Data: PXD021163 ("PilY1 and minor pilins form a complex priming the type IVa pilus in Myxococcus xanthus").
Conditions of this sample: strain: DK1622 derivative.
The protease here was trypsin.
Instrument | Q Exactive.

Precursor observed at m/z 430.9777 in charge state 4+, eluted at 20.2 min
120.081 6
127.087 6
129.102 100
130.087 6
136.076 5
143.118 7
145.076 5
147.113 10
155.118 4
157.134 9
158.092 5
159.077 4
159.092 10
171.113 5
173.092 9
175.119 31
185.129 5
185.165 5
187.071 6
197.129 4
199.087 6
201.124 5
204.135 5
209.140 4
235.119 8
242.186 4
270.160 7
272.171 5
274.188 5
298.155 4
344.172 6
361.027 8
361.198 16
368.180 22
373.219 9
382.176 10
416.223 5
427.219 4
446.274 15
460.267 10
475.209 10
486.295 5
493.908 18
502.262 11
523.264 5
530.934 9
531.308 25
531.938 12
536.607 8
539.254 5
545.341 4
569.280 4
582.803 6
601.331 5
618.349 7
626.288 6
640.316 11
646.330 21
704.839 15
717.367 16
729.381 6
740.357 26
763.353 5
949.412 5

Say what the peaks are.
158.092 y1-17; 159.092 imm(W); 175.119 y1; 242.186 b2; 344.172 y2-17; 361.198 y2; 460.267 y3; 493.908 y13^3+; 531.308 y4; 536.607 y14^3+; 582.803 y10^2+; 640.316 y11^2+; 646.330 y5; 704.839 y12^2+; 717.367 y6; 740.357 y13^2+

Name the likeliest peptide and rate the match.
LKAEDRPGHADAVWR, 99%